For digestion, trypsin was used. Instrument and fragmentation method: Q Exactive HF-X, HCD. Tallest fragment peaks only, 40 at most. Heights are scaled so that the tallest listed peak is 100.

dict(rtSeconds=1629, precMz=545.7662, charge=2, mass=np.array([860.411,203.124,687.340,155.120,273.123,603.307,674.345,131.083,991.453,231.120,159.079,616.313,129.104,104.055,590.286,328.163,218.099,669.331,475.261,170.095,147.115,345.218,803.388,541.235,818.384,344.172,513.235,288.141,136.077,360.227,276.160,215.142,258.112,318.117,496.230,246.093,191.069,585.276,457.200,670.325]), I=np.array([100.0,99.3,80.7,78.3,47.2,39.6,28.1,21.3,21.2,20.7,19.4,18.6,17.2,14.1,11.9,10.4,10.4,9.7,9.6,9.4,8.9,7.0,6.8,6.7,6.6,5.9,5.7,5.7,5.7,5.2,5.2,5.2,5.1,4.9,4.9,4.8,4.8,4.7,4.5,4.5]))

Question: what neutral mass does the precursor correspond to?
Evaluating 2 × (m/z − 1.00728) gives 1089.518 Da.

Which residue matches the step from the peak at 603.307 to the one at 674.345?
The difference is 71.038, which corresponds to alanine (A), residue mass 71.037.

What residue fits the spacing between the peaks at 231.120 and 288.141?
For a gap of 57.021, the match is glycine (G), with residue mass 57.021.

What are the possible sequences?
VMGEAPTEEK, probability 0.99

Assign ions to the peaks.
immonium M (104.055), y1-H2O (129.104), y1 (147.115), a2 (203.124), b2 (231.120), internal GEA (258.112), y2 (276.160), b3 (288.141), internal MGE (318.117), internal PTEE (457.200), y9++ (496.230), b6 (585.276), y5 (603.307), y6 (674.345), y7 (803.388), y8 (860.411), y9 (991.453)

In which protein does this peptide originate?
Phosphoglucosamine mutase (glmM, A0A2R7ZWE5, Carnobacterium divergens), residues 423 to 432 (shared; other genes: 1).

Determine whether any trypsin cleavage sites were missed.
It has none.

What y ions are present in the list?
y1, y2, y5, y6, y7, y8 and y9.

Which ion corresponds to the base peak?
m/z 860.411 is identified as y8, representing the last 8 residues (GEAPTEEK), charge 1+.